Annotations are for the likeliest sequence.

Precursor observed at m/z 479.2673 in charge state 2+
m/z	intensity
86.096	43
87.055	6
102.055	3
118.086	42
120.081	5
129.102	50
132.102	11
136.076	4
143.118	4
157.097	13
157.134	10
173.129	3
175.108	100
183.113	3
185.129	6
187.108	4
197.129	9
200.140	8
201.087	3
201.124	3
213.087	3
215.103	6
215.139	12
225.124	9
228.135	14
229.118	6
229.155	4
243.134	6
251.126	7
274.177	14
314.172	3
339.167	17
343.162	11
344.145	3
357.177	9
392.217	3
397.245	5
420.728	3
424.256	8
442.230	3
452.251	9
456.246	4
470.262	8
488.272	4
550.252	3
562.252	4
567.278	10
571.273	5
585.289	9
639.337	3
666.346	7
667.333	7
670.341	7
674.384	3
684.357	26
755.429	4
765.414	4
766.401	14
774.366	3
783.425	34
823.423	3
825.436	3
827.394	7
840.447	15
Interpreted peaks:
* 118.086 = y1
* 175.108 = y2
* 274.177 = y3
* 488.272 = y5
* 243.134 = b2
* 357.177 = b3
* 470.262 = b4
* 585.289 = b5
* 684.357 = b6
* 783.425 = b7
* 840.447 = b8
* 157.097 = y2-H2O
* 225.124 = b2-H2O
* 339.167 = b3-H2O
* 452.251 = b4-H2O
* 567.278 = b5-H2O
* 666.346 = b6-H2O
* 667.333 = b6-NH3
* 765.414 = b7-H2O
* 766.401 = b7-NH3
* 823.423 = b8-NH3
* 102.055 = a1
* 215.139 = a2
* 755.429 = a7
* 187.108 = int. DV-CO
* 200.140 = int. LN-CO
* 201.124 = int. ID-CO
* 215.103 = int. DV
* 228.135 = int. LN
* 229.118 = int. ID
* 314.172 = int. DVV
* 343.162 = int. NID
* 442.230 = int. NIDV
* 456.246 = int. LNID
* 86.096 = immonium L/I
* 87.055 = immonium N
Leading candidate: ELNIDVVGV - 0.99
Mods: none | Theoretical neutral mass: 956.5179 Da | Residues whose order the peaks leave open: E1-L2

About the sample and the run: The biological material was derived from Homo sapiens. Sample conditions: run type: fraction series; strain: SK-N-MC expressing HLA-A*02:01; material: cells; health: Ewing sarcoma; treatment: interferon gamma; dose: 100 IU/mL; time: 24 h; extract: HLA class I peptides (bb7.2 immunoprecipitation); fraction: 4. The spectra come from peptides that were not subjected to protease digestion. The instrument was Orbitrap Fusion, and the fragmentation method was HCD.